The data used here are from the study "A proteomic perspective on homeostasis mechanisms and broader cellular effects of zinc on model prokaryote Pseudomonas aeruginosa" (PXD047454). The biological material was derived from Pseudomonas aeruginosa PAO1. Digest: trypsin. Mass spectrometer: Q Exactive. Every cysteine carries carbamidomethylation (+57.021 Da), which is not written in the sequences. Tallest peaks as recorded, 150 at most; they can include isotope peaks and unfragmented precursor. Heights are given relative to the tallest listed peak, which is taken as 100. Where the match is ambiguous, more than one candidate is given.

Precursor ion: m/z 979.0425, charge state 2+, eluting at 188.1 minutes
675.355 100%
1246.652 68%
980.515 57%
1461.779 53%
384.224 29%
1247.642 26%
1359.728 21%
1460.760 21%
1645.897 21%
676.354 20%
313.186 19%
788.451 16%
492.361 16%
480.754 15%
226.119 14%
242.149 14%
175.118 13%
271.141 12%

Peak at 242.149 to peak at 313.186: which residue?
Peak-to-peak difference 71.037; matches alanine (A), residue mass 71.037.

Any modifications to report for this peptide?
The answer is no.

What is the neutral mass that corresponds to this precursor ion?
1956.070 Da, where the mass equals 2 times (m/z − 1.00728).

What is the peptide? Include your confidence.
1. AGIAALTIEDTLLPAQFGR (prob. 0.99)

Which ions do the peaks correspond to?
175.118 y1
242.149 b3
313.186 b4
384.224 b5
675.355 y6
676.354 y6 M+1
788.451 y7
1246.652 y11
1359.728 y12
1460.760 y13

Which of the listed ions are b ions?
b3, b4 and b5.

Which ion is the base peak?
That peak, m/z 675.355, is y6: the last 6 residues (PAQFGR), charge 1+.